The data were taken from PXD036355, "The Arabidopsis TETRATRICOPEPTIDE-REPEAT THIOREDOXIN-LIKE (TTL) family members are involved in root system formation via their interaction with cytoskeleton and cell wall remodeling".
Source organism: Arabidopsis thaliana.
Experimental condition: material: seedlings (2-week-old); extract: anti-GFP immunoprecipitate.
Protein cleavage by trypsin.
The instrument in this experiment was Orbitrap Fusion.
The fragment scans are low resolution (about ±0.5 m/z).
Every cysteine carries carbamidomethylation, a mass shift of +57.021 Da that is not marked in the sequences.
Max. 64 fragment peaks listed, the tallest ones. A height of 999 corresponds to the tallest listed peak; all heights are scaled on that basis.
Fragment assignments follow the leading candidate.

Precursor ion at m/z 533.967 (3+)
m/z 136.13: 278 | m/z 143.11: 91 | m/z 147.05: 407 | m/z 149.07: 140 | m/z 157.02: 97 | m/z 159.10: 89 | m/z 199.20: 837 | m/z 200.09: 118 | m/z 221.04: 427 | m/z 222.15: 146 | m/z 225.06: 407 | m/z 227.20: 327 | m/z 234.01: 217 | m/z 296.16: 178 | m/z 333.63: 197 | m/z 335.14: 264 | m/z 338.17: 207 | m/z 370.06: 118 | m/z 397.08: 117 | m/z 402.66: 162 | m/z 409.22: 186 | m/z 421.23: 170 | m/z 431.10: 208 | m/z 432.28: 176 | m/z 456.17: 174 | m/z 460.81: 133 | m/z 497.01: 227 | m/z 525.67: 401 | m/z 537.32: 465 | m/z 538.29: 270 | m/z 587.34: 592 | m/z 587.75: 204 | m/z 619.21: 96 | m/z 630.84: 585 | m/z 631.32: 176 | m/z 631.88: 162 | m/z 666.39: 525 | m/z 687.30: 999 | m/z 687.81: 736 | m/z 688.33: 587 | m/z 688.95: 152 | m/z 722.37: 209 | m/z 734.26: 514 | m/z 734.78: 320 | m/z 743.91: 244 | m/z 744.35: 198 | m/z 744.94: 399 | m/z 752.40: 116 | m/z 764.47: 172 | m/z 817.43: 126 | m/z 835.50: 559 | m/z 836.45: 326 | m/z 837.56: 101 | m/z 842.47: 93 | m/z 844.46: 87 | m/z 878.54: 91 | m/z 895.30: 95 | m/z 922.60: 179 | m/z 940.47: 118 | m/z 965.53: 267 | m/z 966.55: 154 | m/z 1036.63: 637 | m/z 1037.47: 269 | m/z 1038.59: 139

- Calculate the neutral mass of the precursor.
  It is 1598.879 Da, since (m/z − 1.00728) × 3 gives that value.

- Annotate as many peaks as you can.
  687.30	y12²⁺
199.20	a2
1036.63	y9
587.34	y10²⁺
630.84	y11²⁺
835.50	b8
666.39	y5
537.32	y4
147.05	y1
227.20	b2
136.13	immonium Y
1037.47	y9 13C
965.53	y8
743.91	y13²⁺
409.22	b8-H2O²⁺ or b4-H2O
764.47	b7
421.23	y11³⁺
966.55	y8 13C
817.43	b8-H2O

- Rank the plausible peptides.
  LLISHAEAVEAYRK (99%)

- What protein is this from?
  Beta-glucosidase 23 (BGLU23, Q9SR37), residues 246 to 259; number of other genes with the same peptide: 2.

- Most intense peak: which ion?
  What appears at m/z 687.30 is y12²⁺, namely the last 12 residues (ISHAEAVEAYRK), charge 2+.